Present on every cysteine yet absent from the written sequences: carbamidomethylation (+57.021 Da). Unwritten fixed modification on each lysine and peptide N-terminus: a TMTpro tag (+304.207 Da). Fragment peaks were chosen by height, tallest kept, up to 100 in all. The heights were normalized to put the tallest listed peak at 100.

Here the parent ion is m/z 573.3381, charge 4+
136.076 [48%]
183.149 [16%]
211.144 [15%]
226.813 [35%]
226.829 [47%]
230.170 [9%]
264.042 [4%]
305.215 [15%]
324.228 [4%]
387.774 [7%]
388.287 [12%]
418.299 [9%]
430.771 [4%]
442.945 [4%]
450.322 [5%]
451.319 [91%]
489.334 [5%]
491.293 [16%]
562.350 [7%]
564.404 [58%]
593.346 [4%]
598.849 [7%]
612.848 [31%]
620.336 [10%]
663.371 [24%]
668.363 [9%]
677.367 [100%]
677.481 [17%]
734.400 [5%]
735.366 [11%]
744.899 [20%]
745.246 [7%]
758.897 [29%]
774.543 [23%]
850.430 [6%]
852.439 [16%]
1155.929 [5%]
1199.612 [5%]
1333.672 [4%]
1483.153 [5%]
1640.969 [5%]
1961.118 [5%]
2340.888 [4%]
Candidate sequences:
1. WEDGKEYPLIK | 99%
Intensity explained: 67%
Bond coverage: 9 of 10
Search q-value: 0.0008
Protein match: Large ribosomal subunit protein bL31B (rpmE2, Q6MRL0)
Species: Bdellovibrio bacteriovorus
Observed mass: 2289.323 Da
Residues the ladder does not order: G4-K5
Fragment assignments:
immonium Y	136.076
int PL-28	183.149
int PL	211.144
whole tag	305.215
int PLI	324.228
y_4^2+	387.774
y_1	451.319
b_1	491.293
int KE	562.350
y_2	564.404
b_5^2+	612.848
b_2	620.336
b_6-18^2+	668.363
b_6^2+	677.367
y_3	677.481
int EDGK	734.400
b_3	735.366
b_7^2+	758.897
y_4	774.543

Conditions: Organism: Bdellovibrio bacteriovorus HD100. Experimental condition: strain: HD100 and K-12 MG1655; material: cell pellet; genotype: wild type; medium: Ca/HEPES buffer. The protein sample was treated with trypsin for digestion. Instrument used: Orbitrap Fusion Lumos.